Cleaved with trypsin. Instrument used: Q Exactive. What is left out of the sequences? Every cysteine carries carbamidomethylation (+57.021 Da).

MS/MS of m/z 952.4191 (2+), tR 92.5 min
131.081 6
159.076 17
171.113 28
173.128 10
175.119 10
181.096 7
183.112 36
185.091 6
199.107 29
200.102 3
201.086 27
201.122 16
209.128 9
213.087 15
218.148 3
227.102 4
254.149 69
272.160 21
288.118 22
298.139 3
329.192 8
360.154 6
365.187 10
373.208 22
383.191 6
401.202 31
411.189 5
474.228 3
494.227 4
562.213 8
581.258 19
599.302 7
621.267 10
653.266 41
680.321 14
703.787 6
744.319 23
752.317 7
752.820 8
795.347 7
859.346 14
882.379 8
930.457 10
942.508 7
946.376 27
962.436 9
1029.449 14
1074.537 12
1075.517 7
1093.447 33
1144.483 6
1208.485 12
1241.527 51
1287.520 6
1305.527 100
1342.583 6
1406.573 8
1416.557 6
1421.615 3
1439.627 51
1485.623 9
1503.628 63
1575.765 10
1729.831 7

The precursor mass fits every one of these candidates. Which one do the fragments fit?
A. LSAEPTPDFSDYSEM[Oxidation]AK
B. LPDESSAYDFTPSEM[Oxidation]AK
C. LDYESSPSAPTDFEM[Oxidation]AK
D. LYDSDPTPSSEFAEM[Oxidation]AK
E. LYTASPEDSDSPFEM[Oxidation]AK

Candidate A.

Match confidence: very high, 99%
Ion assignments:
int(SA-CO): 131.081
int(SA): 159.076
int(PT-CO): 171.113
a2: 173.128
int(PT-H2O): 181.096
b2-H2O: 183.112
int(PD-CO): 185.091
int(PT): 199.107
int(AE): 201.086
b2: 201.122
int(PD): 213.087
y2: 218.148
int(EP): 227.102
b3-H2O: 254.149
b3: 272.160
int(SAE): 288.118
int(AEP): 298.139
int(PDF): 360.154
y3: 365.187
a4: 373.208
b4-H2O: 383.191
b4: 401.202
int(PTPD): 411.189
y4: 494.227
int(PDFSD): 562.213
y5: 581.258
b6: 599.302
y11-CH4SO++: 621.267
y11++: 653.266
y6-CH4SO: 680.321
y12++: 703.787
y6: 744.319
y13++: 752.317
y13++ isotope: 752.820
y7-CH4SO: 795.347
y7: 859.346
y8-CH4SO: 882.379
y8: 946.376
y9-CH4SO: 1029.449
y9: 1093.447
y10-CH4SO: 1144.483
y11-CH4SO: 1241.527
y11-H2O: 1287.520
y11: 1305.527
y12-CH4SO: 1342.583
y12: 1406.573
y13-CH4SO: 1439.627
y13-H2O: 1485.623
y13: 1503.628
Further peaks fit a co-eluting peptide: TARPFGIQAPGGTSQMER (2+), giving y1 175.119, b3 329.192, b9 942.508, y9 962.436, b17 1729.831